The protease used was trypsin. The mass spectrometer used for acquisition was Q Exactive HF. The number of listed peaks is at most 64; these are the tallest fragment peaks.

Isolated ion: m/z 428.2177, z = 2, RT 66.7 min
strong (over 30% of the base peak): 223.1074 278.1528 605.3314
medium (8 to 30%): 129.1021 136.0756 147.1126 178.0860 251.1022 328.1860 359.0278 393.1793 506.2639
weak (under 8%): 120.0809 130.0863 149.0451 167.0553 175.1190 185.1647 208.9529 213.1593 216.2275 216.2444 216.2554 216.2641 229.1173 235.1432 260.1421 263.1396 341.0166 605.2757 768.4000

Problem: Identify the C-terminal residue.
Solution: Residue: lysine (K).

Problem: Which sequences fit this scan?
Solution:
* SYVIDMK (99%)

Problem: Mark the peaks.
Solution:
- y1-18, 129.1021
- y1-17, 130.0863
- imm Y, 136.0756
- y1, 147.1126
- VI-28 internal, 185.1647
- VI internal, 213.1593
- a2, 223.1074
- ID internal, 229.1173
- YV-28 internal, 235.1432
- b2, 251.1022
- y2-18, 260.1421
- YV internal, 263.1396
- y2, 278.1528
- VID internal, 328.1860
- y3, 393.1793
- y4, 506.2639
- y5, 605.3314
- y6, 768.4000

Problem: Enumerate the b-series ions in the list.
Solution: b2.

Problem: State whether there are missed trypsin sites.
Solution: Missed sites: 0.